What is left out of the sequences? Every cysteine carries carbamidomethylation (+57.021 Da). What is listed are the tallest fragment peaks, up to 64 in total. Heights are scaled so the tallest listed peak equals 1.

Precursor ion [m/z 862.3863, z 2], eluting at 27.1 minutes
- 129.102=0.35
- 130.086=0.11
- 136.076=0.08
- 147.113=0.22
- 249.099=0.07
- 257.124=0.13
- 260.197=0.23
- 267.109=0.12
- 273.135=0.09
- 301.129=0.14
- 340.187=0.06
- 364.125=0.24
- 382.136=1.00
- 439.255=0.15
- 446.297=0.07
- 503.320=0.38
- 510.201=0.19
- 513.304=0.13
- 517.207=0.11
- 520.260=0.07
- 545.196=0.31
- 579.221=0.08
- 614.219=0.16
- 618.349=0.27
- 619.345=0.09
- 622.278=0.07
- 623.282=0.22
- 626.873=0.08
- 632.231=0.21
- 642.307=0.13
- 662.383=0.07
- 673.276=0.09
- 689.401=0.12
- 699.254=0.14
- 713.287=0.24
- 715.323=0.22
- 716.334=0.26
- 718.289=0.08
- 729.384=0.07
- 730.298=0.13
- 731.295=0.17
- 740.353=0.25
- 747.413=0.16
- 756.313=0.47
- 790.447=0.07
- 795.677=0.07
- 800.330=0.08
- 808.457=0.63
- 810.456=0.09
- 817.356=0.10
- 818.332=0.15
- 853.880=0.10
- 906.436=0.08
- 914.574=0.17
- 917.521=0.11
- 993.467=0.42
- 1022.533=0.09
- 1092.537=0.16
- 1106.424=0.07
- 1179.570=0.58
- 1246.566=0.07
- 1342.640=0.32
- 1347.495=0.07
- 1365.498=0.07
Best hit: DEHYSVSCQN[Deamidated]GSVLK
Assignment confidence: confident
Modifications: deamidation on N10; Calculated mass: 1722.7519 Da; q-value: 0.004; Neutral mass: 1722.758 Da; Order not shown by the fragments: D1-E2, C8-Q9
Marked peaks:
- 129.102=0.35 "y1-H2O"
- 130.086=0.11 "y1-NH3"
- 136.076=0.08 "imm(Y)"
- 147.113=0.22 "y1"
- 249.099=0.07 "internal EH-H2O"
- 257.124=0.13 "?"
- 260.197=0.23 "y2"
- 267.109=0.12 "internal EH"
- 273.135=0.09 "internal HY-CO"
- 301.129=0.14 "internal HY"
- 340.187=0.06 "?"
- 364.125=0.24 "b3-H2O"
- 382.136=1.00 "b3"
- 439.255=0.15 "?"
- 446.297=0.07 "y4"
- 503.320=0.38 "y5"
- 510.201=0.19 "?"
- 513.304=0.13 "?"
- 517.207=0.11 "a4"
- 520.260=0.07 "?"
- 545.196=0.31 "b4"
- 579.221=0.08 "?"
- 614.219=0.16 "b5-H2O"
- 618.349=0.27 "y6"
- 619.345=0.09 "?"
- 622.278=0.07 "?"
- 623.282=0.22 "?"
- 626.873=0.08 "?"
- 632.231=0.21 "b5"
- 642.307=0.13 "?"
- 662.383=0.07 "?"
- 673.276=0.09 "?"
- 689.401=0.12 "?"
- 699.254=0.14 "?"
- 713.287=0.24 "b6-H2O"
- 715.323=0.22 "?"
- 716.334=0.26 "?"
- 718.289=0.08 "?"
- 729.384=0.07 "y7-NH3"
- 730.298=0.13 "?"
- 731.295=0.17 "b6"
- 740.353=0.25 "y13++"
- 747.413=0.16 "?"
- 756.313=0.47 "?"
- 790.447=0.07 "?"
- 795.677=0.07 "?"
- 800.330=0.08 "?"
- 808.457=0.63 "?"
- 810.456=0.09 "?"
- 817.356=0.10 "?"
- 818.332=0.15 "b7"
- 853.880=0.10 "?"
- 906.436=0.08 "y8"
- 914.574=0.17 "?"
- 917.521=0.11 "?"
- 993.467=0.42 "y9"
- 1022.533=0.09 "?"
- 1092.537=0.16 "y10"
- 1106.424=0.07 "b9"
- 1179.570=0.58 "y11"
- 1246.566=0.07 "?"
- 1342.640=0.32 "y12"
- 1347.495=0.07 "b12-H2O"
- 1365.498=0.07 "b12"

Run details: Protease: trypsin. Acquired on Q Exactive.